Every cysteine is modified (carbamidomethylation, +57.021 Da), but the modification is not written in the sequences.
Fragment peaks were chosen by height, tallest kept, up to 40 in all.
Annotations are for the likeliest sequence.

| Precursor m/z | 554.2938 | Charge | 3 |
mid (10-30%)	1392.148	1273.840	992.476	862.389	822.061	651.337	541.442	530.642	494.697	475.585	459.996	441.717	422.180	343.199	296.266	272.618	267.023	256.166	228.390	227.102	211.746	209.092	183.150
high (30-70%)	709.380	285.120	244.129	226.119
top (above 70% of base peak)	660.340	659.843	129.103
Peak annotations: y2 +HE (285.120), y3 +H (422.180), y8 (992.476), y11^2+ +PTK (659.843), y12^2+ +V (709.380), b2 +DK (244.129), b3 +V (343.199), y11-17^2+ (651.337), b2-18 (226.119), b2-17 (227.102), y11^2+ iso1 (660.340)
Top hit: DKVPTKAEEIKHHE - fairly high, 90%
Mods: none | Precursor error: +0.9 ppm | Bonds covered: 5 of 13 | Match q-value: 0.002 | From protein: Uncharacterized protein LOC113508942 isoform X1 (LOC113508942, A0A7E5X5Q3) | Taxon: Trichoplusia ni | Precursor neutral mass: 1659.860 Da

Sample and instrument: Organism: Trichoplusia ni. Conditions of this sample: strain: High Five cells; material: purified recombinant human UBR4/KCMF1/CALM1 complex with copurified insect proteins; extract: HisTrap affinity and size-exclusion purification. Enzyme: Asp-N. Mass spectrometer Orbitrap Exploris 480, fragmentation HCD.